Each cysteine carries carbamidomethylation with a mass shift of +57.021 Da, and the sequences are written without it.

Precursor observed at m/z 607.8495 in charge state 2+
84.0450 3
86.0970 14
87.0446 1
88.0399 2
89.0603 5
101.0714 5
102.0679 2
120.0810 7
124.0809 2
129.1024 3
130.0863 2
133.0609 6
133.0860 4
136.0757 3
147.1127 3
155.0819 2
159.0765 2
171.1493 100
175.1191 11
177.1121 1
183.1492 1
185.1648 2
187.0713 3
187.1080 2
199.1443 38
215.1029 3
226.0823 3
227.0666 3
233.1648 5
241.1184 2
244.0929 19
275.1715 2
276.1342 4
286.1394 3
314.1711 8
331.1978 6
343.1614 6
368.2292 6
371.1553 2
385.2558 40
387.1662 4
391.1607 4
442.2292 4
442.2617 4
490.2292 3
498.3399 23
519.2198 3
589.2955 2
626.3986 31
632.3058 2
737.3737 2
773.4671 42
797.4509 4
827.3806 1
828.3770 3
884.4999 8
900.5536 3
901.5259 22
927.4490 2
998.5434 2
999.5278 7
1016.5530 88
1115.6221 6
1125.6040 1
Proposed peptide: VVDQFQLPLR
Chance of being right: 0.99
Chemical formula: C56H91N15O15; Matched intensity: 84%; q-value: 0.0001; Organism: Synechocystis sp.; Precursor neutral mass: 1213.684 Da
Fragment annotation: 84.0450 (Imm-Q-NH3); 86.0970 (Imm-L/I); 88.0399 (Imm-D); 101.0714 (Imm-Q); 120.0810 (Imm-F); 171.1493 (a2+); 175.1191 (y1+); 187.1080 (int. VD-CO); 199.1443 (b2+); 215.1029 (int. VD); 244.0929 (int. DQ); 276.1342 (int. QF); 314.1711 (b3+); 343.1614 (int. VDQ); 368.2292 (y3-NH3+); 385.2558 (y3+); 391.1607 (int. DQF); 442.2292 (b4+); 490.2292 (int. VDQF); 498.3399 (y4+); 519.2198 (int. DQFQ); 589.2955 (b5+); 626.3986 (y5+); 773.4671 (y6+); 884.4999 (y7-NH3+); 901.5259 (y7+); 998.5434 (y8-H2O+); 999.5278 (y8-NH3+); 1016.5530 (y8+); 1115.6221 (y9+)

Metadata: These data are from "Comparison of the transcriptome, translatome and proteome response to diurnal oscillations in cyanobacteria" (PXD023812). The sample under study is from Synechocystis sp. PCC 6803 substr. GT-I. Experimental condition: strain: PCC 6803 substrain GT-I; material: cells; medium: BG-11; setting: turbidostat photobioreactor, artificial day-night light regime, 7% CO2. Digestion protease: trypsin. Data were collected with HCD fragmentation on Q Exactive HF.